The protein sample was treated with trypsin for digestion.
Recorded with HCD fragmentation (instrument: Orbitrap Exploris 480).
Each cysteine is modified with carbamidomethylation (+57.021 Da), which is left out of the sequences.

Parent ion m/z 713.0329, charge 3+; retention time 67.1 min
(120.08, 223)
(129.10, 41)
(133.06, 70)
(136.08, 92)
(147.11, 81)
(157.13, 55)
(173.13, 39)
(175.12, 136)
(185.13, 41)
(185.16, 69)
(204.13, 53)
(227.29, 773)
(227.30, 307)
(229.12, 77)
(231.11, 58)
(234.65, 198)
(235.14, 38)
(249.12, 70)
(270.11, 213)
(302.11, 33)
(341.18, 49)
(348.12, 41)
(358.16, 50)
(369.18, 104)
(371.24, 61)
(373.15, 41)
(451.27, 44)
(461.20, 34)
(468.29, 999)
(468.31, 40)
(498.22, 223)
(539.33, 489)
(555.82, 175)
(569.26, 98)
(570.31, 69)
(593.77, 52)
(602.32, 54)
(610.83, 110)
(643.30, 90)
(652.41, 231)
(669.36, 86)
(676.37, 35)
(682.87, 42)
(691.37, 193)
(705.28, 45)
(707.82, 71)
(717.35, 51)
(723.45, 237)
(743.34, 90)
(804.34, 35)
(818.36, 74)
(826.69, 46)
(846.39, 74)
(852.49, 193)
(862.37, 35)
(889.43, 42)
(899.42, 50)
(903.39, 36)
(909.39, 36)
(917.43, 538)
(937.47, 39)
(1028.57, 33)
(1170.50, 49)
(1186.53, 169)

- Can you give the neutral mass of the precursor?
  The neutral mass is 2136.077 Da, from (m/z − 1.00728) × 3.

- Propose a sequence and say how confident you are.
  {"LVDELM(+15.99)EAPGDVEALAPPVR": 0.99}

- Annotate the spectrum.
  157.13 internal AL-CO
175.12 y_1
185.13 internal AL
185.16 a_2
229.12 internal VE
234.65 y_4++
270.11 internal PGD
348.12 internal M(+15.99)EA
358.16 internal DEL
369.18 internal PGDV
371.24 y_3
451.27 y_4-NH3
461.20 internal LM(+15.99)EA
468.29 y_4
498.22 internal PGDVE
539.33 y_5
569.26 internal PGDVEA
570.31 b_5
602.32 y_12-NH3++
610.83 y_12++
652.41 y_6
717.35 b_6
723.45 y_7
846.39 b_7
852.49 y_8
889.43 a_8
899.42 b_8-H2O
917.43 b_8
1186.53 b_11

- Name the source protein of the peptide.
  Adhesion G protein-coupled receptor E5 (ADGRE5, P48960), residues 304 to 323.

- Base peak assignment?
  Identity of m/z 468.29: y_4 - the last 4 residues (PPVR), charge 1+.

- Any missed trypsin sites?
  Count: 0.

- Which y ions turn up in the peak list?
  y1, y3, y4, y5, y6, y7, y8 and y12.